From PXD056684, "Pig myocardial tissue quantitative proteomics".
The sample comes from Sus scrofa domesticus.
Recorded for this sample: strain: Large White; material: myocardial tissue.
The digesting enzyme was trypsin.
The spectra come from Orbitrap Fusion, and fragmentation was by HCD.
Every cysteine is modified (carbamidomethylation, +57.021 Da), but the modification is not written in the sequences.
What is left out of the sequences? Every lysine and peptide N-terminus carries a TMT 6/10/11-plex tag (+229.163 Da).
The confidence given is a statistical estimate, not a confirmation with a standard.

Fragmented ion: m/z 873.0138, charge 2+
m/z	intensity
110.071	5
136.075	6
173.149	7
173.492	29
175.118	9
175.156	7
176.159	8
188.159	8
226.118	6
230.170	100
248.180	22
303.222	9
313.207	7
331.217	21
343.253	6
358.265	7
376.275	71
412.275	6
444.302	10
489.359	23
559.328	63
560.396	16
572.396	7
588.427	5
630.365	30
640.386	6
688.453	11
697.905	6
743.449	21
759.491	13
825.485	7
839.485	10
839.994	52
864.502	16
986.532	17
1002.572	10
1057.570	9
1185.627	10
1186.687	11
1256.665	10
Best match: TLDALENAQAIK - secure
Chemical formula: C71[13C]8H135N17[15N]2O24; Calculated monoisotopic mass: 1744.0136 Da; Backbone bonds with an ion: 10 of 11; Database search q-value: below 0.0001; Neutral mass: 1744.013 Da; Residues the ladder does not order: E6-N7
Fragment annotation:
110.071	5	unknown
136.075	6	unknown
173.149	7	unknown
173.492	29	unknown
175.118	9	unknown
175.156	7	unknown
176.159	8	unknown
188.159	8	unknown
226.118	6	unknown
230.170	100	cleaved tag
248.180	22	unknown
303.222	9	a1
313.207	7	unknown
331.217	21	b1
343.253	6	unknown
358.265	7	y1-H2O
376.275	71	y1
412.275	6	unknown
444.302	10	b2
489.359	23	y2
559.328	63	b3
560.396	16	y3
572.396	7	unknown
588.427	5	unknown
630.365	30	b4
640.386	6	unknown
688.453	11	y4
697.905	6	unknown
743.449	21	b5
759.491	13	y5
825.485	7	unknown
839.485	10	unknown
839.994	52	unknown
864.502	16	precursor-NH3^2+
986.532	17	b7
1002.572	10	y7
1057.570	9	b8
1185.627	10	b9
1186.687	11	y9
1256.665	10	b10